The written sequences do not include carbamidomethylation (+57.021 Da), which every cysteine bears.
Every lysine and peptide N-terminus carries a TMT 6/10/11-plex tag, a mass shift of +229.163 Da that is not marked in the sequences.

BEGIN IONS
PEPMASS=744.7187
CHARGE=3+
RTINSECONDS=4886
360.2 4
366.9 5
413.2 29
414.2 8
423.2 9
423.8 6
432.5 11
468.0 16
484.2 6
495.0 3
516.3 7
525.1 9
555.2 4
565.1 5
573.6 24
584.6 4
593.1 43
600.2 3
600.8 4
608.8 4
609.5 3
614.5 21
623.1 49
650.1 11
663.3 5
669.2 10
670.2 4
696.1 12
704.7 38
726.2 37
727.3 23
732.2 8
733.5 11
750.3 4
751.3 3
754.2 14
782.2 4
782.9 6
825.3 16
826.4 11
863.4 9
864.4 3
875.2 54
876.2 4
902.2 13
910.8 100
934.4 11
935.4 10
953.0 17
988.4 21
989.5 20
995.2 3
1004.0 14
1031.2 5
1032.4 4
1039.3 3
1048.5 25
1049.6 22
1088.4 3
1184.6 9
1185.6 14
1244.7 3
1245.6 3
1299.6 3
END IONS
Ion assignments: y3 or y8++ 413.2 | y4 484.2 | b3 516.3 | y5 555.2 | b9++ 573.6 | y11++ 593.1 | b10++ 623.1 | y12++ 650.1 | b4 663.3 | y6 669.2 | y6 isotope 670.2 | b11++ 704.7 | y7 726.2 | b5 750.3 | b12++ 754.2 | y8 825.3 | y8 isotope 826.4 | b6 863.4 | b6 isotope 864.4 | b15++ 875.2 | b16++ 910.8 | b7 934.4 | y9 988.4 | b8 1048.5 | y11 1184.6 | b10 1244.7 | b10 isotope 1245.6
ID: NATFSIANPVYVGNAAWAH
How sure: 99%
Could also be: none
Modified residues: only the fixed ones | Elemental formula: C100[13C]4H151N26[15N]O28 | Precursor mass error: +0.7 ppm | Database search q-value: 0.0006 | Specificity: one end was not made by the enzyme

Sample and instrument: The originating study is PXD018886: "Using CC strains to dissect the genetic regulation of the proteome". The sample originates from Mus musculus. Sample conditions: material: liver; strain: Collaborative Cross inbred strains (mixed); mixed: 10 Collaborative Cross mice of both sexes plus pooled reference channel. Digest: trypsin. Measured on Orbitrap Fusion Lumos (CID). Fragment m/z values are accurate only to about 0.5.